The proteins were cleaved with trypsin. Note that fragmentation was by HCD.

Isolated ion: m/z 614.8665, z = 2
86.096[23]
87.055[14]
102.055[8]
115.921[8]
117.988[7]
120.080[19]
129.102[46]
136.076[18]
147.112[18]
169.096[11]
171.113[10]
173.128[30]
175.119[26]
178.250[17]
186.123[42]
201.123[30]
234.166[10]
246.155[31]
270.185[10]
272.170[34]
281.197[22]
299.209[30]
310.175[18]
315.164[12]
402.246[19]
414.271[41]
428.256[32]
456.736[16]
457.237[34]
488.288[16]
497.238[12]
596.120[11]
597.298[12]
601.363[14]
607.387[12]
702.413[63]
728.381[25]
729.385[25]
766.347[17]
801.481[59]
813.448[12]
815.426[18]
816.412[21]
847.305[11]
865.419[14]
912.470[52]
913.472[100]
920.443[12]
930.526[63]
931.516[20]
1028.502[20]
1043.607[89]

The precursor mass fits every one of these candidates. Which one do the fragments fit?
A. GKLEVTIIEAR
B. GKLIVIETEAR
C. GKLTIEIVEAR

Option A. b and y ions matched in the spectrum: 11 for A, 6 for B and 6 for C.

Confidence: 99%
Fragment ions: 1043.607: y9; 702.413: y6; 930.526: y8; 801.481: y7; 186.123: b2; 428.256: b4; 246.155: y2; 299.209: b3; 175.119: y1; 86.096: L/I immonium; 281.197: b3-H2O; 488.288: y4; 601.363: y5; 169.096: b2-NH3; 102.055: E immonium